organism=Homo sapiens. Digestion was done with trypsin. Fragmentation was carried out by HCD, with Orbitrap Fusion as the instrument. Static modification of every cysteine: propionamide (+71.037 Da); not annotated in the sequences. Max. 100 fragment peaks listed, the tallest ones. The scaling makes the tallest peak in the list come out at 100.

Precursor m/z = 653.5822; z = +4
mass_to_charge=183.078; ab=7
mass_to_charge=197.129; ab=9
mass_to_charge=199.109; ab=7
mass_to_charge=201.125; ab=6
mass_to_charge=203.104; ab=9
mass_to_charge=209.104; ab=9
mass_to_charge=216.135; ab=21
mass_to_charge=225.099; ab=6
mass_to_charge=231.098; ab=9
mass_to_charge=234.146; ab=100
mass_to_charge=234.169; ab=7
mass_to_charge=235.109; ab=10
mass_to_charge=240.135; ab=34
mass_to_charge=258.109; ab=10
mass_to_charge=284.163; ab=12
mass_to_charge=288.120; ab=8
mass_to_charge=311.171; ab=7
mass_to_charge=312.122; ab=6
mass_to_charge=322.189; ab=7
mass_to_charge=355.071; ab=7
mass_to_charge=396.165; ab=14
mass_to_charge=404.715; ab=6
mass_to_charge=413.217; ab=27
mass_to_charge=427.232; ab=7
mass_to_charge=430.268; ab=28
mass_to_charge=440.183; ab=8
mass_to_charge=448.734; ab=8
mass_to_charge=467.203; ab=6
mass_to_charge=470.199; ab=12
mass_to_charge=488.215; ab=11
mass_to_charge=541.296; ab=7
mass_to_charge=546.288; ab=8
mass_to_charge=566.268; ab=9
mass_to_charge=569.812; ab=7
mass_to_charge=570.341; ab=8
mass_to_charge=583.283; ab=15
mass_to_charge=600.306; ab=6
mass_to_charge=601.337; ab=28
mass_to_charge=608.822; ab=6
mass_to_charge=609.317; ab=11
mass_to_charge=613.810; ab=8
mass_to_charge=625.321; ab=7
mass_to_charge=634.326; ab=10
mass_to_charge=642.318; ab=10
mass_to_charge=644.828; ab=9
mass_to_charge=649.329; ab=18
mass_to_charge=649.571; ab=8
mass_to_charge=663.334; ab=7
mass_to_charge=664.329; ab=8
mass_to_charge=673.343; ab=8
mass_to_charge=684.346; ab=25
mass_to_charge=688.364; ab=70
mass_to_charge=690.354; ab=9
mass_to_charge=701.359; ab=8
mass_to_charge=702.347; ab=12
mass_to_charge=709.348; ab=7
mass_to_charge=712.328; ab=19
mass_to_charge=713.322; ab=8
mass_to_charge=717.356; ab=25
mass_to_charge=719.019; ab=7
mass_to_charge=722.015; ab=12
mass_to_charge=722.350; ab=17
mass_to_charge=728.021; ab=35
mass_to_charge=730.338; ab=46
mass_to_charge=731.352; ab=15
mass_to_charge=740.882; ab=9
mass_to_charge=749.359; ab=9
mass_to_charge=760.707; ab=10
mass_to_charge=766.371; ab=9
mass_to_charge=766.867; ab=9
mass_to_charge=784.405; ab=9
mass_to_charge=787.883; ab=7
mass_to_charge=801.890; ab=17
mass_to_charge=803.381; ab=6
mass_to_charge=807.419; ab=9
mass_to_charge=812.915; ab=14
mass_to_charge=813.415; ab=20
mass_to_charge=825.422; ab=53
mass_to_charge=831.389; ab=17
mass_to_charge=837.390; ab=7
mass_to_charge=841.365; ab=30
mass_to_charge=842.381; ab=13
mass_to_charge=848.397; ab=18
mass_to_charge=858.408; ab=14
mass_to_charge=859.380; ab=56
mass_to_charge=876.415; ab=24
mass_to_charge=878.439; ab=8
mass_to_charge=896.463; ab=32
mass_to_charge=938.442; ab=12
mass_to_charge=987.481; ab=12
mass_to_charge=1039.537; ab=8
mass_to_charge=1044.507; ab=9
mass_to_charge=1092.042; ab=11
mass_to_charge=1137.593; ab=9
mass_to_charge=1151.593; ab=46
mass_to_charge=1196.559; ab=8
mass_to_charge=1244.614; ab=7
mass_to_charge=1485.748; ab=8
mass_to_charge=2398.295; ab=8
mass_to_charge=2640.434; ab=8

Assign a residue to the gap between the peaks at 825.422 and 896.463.
gap=71.041; residue=alanine (A); residue mass=71.037

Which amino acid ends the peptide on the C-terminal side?
Lysine, i.e. K.

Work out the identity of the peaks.
y2 +SK 234.146, y4 +PV 430.268, y6 +GN 601.337, y7 +S 688.364, y8 +H 825.422, y8++ 413.217, y9 +A 896.463, y9++ 448.734, y12 +GAL 1137.593, y14++ +TE 684.346, y15++ +L 740.882, y16++ +S 784.405, y17++ +G 812.915, b4 488.215, b6 +LE 730.338, b7 +E 859.380, b8 +K 987.481, b9 +G 1044.507, b10++ +S 566.268, b11 +L 1244.614, b12++ +T 673.343, b14++ +EG 766.371, b15++ +A 801.890, b21+++ 728.021, y2-H2O 216.135, y8-H2O 807.419, y9-H2O 878.439, y13-NH3++ 625.321, b4-H2O 470.199, b5-H2O 583.283, b6-H2O 712.328, b6-NH3 713.322, b7-H2O 841.365, b11-H2O++ 613.810, b12-H2O++ 664.329, a6 702.347, a7 831.389, prec-NH3++++ 649.329, int. PV 197.129, int. SL 201.125, int. TE-CO 203.104, int. AH 209.104, int. HS 225.099, int. TE 231.098, int. EGA 258.109, int. PVS 284.163, int. TEG 288.120, int. NPV 311.171, int. LAH 322.189, int. HSGN 396.165, b14++ M+1 766.867, y17++ M+1 813.415

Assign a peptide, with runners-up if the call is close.
1. ESDRLEEKGSLTEGALAHSGNPVSK - 99%